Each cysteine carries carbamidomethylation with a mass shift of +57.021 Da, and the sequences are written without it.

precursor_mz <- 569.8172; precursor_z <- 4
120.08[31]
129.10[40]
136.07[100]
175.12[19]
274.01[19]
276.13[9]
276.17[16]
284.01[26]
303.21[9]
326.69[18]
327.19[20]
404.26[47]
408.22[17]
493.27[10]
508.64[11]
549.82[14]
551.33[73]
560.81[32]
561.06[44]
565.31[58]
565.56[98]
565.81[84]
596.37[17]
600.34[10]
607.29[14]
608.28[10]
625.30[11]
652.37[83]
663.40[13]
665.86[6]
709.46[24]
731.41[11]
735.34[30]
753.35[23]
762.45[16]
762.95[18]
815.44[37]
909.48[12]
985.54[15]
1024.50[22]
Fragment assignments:
  120.08 Imm-F
  136.07 Imm-Y
  175.12 y1
  276.13 FQ internal
  276.17 y4^2
  303.21 y2
  326.69 y5^2
  404.26 y3
  408.22 y6^2
  493.27 y8^2
  508.64 y13^3
  549.82 y9^2
  551.33 y4
  565.31 prec-18^4
  565.56 prec-17^4
  565.81 prec-17^4 13C
  596.37 PTKVLG internal
  600.34 y15^3
  607.29 b5-18
  652.37 y5
  663.40 y11^2
  665.86 b12-18^2
  731.41 b13^2
  735.34 b6-18
  753.35 b6
  762.45 y13^2
  762.95 y13^2 13C
  815.44 y6
  985.54 y8
Assignment: EGYKFQPTKVLGIYTFTKR (90%)
PTMs: none; Species: Homo sapiens; Neutral mass: 2275.240 Da; Order not fixed by the main ion series: E1-K4, F5-Q6, P7-T8, K9-V10, G12-I13

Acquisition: Derived from Homo sapiens. Proteolysis: trypsin. Frag. method: HCD.